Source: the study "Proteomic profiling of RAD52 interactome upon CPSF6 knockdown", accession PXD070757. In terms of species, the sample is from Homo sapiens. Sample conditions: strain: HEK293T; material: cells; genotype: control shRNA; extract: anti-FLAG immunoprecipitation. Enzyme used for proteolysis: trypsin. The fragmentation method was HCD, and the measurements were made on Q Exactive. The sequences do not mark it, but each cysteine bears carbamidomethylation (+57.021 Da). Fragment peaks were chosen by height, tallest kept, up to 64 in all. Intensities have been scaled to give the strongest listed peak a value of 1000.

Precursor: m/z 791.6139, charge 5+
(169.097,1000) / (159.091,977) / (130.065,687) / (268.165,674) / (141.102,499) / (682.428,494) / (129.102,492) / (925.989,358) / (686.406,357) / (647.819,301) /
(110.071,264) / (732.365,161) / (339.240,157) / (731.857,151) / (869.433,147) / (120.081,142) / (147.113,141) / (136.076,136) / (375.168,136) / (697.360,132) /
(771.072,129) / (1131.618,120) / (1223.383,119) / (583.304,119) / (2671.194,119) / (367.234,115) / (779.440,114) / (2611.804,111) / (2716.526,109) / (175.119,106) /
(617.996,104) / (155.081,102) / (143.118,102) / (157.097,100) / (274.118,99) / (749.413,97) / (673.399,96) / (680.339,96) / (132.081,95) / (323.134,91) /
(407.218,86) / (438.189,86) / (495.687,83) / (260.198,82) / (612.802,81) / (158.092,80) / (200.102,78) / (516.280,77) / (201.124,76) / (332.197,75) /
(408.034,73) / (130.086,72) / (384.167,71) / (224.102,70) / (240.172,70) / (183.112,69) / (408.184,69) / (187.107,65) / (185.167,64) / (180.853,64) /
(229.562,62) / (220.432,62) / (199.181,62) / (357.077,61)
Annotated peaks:
* 147.113 = y1 +K
* 260.198 = y2 +I
* 1131.618 = y10
* 925.989 = y17++
* 647.819 = b12++
* 697.360 = b13++ +V
* 869.433 = b16++ +SWA
* 129.102 = y1-H2O
* 130.086 = y1-NH3
* 731.857 = b14-H2O++
* 732.365 = b14-NH3++
* 268.165 = int. PAV
* 367.234 = int. PAVV
* 375.168 = int. PNY
* 110.071 = immonium H
* 136.076 = immonium Y
* 159.091 = immonium W
ID: KINNAHTIGCNAVSWAPAVVPGSLIDHPSGQKPNYIK (60%); or another sequence or form (40%)
Precursor neutral mass: 3953.033 Da